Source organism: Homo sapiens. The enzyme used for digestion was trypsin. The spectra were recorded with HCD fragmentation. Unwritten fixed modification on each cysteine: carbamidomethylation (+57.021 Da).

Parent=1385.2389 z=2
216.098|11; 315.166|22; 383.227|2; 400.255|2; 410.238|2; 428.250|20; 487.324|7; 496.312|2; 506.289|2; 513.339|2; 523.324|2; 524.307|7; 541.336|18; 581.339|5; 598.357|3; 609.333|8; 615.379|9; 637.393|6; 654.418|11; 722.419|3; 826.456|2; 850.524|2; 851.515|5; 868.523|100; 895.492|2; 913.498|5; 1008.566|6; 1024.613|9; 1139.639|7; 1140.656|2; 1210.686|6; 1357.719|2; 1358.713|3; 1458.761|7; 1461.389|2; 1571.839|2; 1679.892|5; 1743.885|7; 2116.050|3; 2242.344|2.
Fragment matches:
y4	487.324
y5 +Q	615.379
y8 +PGV	868.523
y10 +GV	1024.613
y11 +D	1139.639
y12 +A	1210.686
y13 +M[Oxidation]	1357.719
y14 +T	1458.761
y15 +L	1571.839
y17 +GD	1743.885
y21	2116.050
b2 +TN	216.098
b3 +V	315.166
b4 +I	428.250
b5 +L	541.336
b6 +L	654.418
b9 +GDS	913.498
y5-NH3	598.357
y17-CH4SO	1679.892
b4-H2O	410.238
b5-H2O	523.324
b5-NH3	524.307
b6-NH3	637.393
b9-H2O	895.492
b10-H2O	1008.566
a4	400.255
a5	513.339
int(PGVQNI)	609.333
y13+i	1358.713
Match: TNVILLGDSIGDLTM[Oxidation]ADGVPGVQNILK
Reliability: confident
Also possible: none
Modifications: oxidation on M15 | Mass error: +0.1 ppm | Share of listed intensity explained: 91% | Backbone bonds with an ion: 16 of 26 | Species: Homo sapiens | Order not fixed by the main ion series: T1-N2, G7-S9, G11-D12, G18-V19, P20-V22, N24-K27